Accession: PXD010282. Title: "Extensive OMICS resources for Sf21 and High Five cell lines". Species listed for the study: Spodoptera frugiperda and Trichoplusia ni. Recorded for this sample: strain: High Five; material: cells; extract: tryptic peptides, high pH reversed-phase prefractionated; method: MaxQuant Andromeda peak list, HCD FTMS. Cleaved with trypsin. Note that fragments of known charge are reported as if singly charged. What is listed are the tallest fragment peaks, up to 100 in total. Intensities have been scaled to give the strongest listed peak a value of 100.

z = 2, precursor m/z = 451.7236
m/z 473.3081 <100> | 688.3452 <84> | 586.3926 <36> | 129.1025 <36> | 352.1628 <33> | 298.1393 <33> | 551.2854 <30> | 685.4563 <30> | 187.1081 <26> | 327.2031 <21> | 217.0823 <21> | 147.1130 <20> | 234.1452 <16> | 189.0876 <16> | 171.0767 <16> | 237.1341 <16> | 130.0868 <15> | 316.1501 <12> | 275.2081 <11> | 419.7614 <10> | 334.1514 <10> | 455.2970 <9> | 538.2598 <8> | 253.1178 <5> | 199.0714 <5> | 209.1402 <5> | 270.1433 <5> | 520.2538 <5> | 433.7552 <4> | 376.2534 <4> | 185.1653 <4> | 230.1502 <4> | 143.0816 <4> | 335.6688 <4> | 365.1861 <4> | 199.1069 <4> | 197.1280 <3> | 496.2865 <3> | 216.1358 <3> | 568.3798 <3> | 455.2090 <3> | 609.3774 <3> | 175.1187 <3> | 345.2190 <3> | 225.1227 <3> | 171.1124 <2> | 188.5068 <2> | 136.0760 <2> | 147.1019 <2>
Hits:
- DVHVSMSK (0.98)
Chemical formula: C37H63N11O13S
Calculated mass: 901.4328 Da
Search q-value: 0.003
Observed mass: 901.433 Da
Residues the ladder does not order: D1-V2, V4-S5
Matched peaks: 688.3452 is y6 | 129.1025 is y1-H2O | 352.1628 is b3 | 551.2854 is y5 | 187.1081 is a2 | 147.1130 is y1 | 234.1452 is y2 | 130.0868 is y1-NH3 | 334.1514 is b3-H2O | 538.2598 is b5 | 520.2538 is b5-H2O | 335.6688 is y6-H2O²⁺ | 365.1861 is y3 | 216.1358 is y2-H2O | 455.2090 is int(HVSM)